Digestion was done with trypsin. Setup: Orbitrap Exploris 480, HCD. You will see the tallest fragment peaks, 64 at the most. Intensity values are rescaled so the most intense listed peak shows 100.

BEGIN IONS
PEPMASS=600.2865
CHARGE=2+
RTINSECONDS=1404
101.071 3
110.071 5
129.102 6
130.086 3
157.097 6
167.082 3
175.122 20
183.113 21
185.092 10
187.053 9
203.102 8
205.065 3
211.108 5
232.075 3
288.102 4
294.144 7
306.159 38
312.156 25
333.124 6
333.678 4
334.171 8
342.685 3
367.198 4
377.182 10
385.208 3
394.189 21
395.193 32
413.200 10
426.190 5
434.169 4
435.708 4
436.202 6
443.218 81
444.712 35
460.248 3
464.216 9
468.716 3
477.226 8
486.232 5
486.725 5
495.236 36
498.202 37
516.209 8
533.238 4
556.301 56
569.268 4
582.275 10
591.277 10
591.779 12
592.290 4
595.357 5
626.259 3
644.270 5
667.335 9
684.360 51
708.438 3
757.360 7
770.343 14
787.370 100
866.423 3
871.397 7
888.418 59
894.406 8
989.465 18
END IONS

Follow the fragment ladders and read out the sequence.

The neutral mass is 1198.558 Da for the 2+ precursor at m/z 600.2865.

The y-ion series, read from the C-terminus, with a start of 19.018 (water plus a proton):
y2 306.159: +287.141 = a mass that would fit M + R, or T + W
y3 443.218: +137.059 = H
y4 556.301: +113.083 = L/I
y5 684.360: +128.059 = Q
y6 787.370: +103.010 = C
y7 888.418: +101.048 = T
y8 989.465: +101.047 = T
From the last y ion up to MH+: 210.10 = an open gap

Stepping through the b ions from the N-terminus, beginning from a proton (1.007):
b 211.108: +210.101 = an open gap
b 312.156: +101.048 = T
b 413.200: +101.044 = T
b 516.209: +103.009 = C
b 644.270: +128.061 = Q
b 757.360: +113.090 = L/I
b 894.406: +137.046 = H
From: last b ion; to: whole peptide (MH+ - H2O); difference: 287.15 = a mass that would fit M + R

What the steps support is [210.101]TTCQLH[287.141]; they leave the rest open. Each L may be isoleucine.

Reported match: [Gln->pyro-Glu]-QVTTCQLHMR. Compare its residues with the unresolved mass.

[Gln->pyro-Glu]-QV accounts for the 210.101 gap (calc. 210.100).
MR accounts for the 287.141 gap (calc. 287.142).
The peptide's calculated mass is 1198.559 Da.

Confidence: firm, 99%
Ion assignments: 306.159 y2, 443.218 y3, 556.301 y4, 684.360 y5, 342.685 y5++, 787.370 y6, 394.189 y6++, 888.418 y7, 444.712 y7++, 989.465 y8, 495.236 y8++, 211.108 b2, 312.156 b3, 413.200 b4, 516.209 b5, 644.270 b6, 757.360 b7, 894.406 b8, 426.190 y3-NH3, 667.335 y5-NH3, 334.171 y5-NH3++, 770.343 y6-NH3, 871.397 y7-NH3, 435.708 y7-H2O++, 436.202 y7-NH3++, 486.232 y8-H2O++, 486.725 y8-NH3++, 294.144 b3-H2O, 395.193 b4-H2O, 498.202 b5-H2O, 626.259 b6-H2O, 183.113 a2, 385.208 a4, 866.423 a8, 591.277 precursor-H2O++, 591.779 precursor-NH3++, 185.092 internal TT-H2O, 187.053 internal TC-H2O, 203.102 internal TT, 205.065 internal TC, 232.075 internal CQ, 333.124 internal TCQ, 434.169 internal TTCQ, 101.071 immonium Q, 110.071 immonium H